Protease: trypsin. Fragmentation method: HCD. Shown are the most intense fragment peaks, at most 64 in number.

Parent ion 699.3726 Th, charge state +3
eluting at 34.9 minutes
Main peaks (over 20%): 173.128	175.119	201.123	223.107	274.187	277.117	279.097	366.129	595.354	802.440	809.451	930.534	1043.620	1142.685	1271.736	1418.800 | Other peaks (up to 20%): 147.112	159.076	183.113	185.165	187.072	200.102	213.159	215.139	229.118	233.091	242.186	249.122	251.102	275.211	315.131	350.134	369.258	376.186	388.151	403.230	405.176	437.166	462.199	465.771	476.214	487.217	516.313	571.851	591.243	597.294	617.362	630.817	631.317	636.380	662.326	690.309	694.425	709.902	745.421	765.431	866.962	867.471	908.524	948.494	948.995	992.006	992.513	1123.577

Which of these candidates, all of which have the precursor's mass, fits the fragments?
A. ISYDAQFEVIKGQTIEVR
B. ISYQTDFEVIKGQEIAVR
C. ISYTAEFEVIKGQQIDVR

Best fit: A

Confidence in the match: near certain, 99%
Ion assignments: 175.119 = y1 +R, 274.187 = y2 +V, 403.230 = y3 +E, 516.313 = y4 +I, 617.362 = y5 +T, 745.421 = y6 +Q, 802.440 = y7 +G, 930.534 = y8 +K, 465.771 = y8 2+, 1043.620 = y9 +I, 1142.685 = y10 +V, 571.851 = y10 2+, 1271.736 = y11 +E, 1418.800 = y12 +F, 709.902 = y12 2+, 809.451 = y14 2+ +AQ, 866.962 = y15 2+ +D, 948.494 = y16 2+ +Y, 992.006 = y17 2+ +S, 201.123 = b2 +IS, 183.113 = b2-H2O, 173.128 = a2, 159.076 = int DA-CO, 185.165 = int VI-CO, 187.072 = int DA, 200.102 = int AQ, 213.159 = int VI, 215.139 = int TI, 223.107 = int SY-CO, 229.118 = int EV, 233.091 = int SY-H2O, 242.186 = int IK, 249.122 = int FE-CO, 251.102 = int SY, 277.117 = int FE, 279.097 = int YD, 315.131 = int DAQ, 350.134 = int YDA, 366.129 = int SYD, 376.186 = int FEV, 405.176 = int QFE, 437.166 = int SYDA, 462.199 = int DAQF, 476.214 = int AQFE, 867.471 = y15 2+ M+1, 948.995 = y16 2+ M+1, 992.513 = y17 2+ M+1